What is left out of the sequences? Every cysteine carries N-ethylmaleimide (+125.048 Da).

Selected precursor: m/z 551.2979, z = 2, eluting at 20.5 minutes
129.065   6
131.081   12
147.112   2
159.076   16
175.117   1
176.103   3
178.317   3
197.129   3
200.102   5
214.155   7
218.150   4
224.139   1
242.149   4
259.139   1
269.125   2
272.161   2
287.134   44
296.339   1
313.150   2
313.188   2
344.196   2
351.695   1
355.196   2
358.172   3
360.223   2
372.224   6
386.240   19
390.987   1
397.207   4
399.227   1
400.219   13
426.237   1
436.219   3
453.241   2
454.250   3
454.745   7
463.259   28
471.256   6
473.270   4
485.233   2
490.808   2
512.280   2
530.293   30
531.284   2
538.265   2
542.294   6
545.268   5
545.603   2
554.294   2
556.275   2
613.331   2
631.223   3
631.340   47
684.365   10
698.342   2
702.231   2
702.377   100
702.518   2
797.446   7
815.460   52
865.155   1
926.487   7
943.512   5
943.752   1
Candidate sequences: {"SAQIATGSPAAK": "99%"}
Monoisotopic mass: 1100.5826 Da
Explained intensity: 86%
Bonds covered: 9 of 11
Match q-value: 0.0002
Observed mass: 1100.581 Da
Fragment annotation: 131.081 [a2], 147.112 [y1], 159.076 [b2], 200.102 [internal AQ], 214.155 [internal QI-CO], 218.150 [y2], 242.149 [internal QI], 259.139 [a3], 269.125 [b3-H2O], 272.161 [y3-NH3], 287.134 [b3], 313.150 [internal GSPA], 313.188 [internal AQI], 351.695 [y8^2+], 372.224 [a4], 386.240 [y4], 399.227 [y9-H2O^2+], 400.219 [b4], 453.241 [b5-H2O], 463.259 [y10-H2O^2+], 471.256 [b5], 473.270 [y5], 512.280 [y6-H2O], 530.293 [y6], 542.294 [precursor-H2O^2+], 554.294 [b6-H2O], 613.331 [y7-H2O], 631.340 [y7], 684.365 [y8-H2O], 698.342 [b8-H2O], 702.377 [y8], 797.446 [y9-H2O], 815.460 [y9], 926.487 [y10-NH3], 943.512 [y10]

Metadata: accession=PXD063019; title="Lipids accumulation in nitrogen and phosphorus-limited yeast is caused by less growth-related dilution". The study covers Yarrowia lipolytica and Rhodotorula toruloides. Experimental condition: strain: IFO0880; material: cells; method: label-free data-dependent acquisition, Orbitrap Fusion Lumos. The proteins were cleaved with trypsin. Ion dissociation was performed by HCD.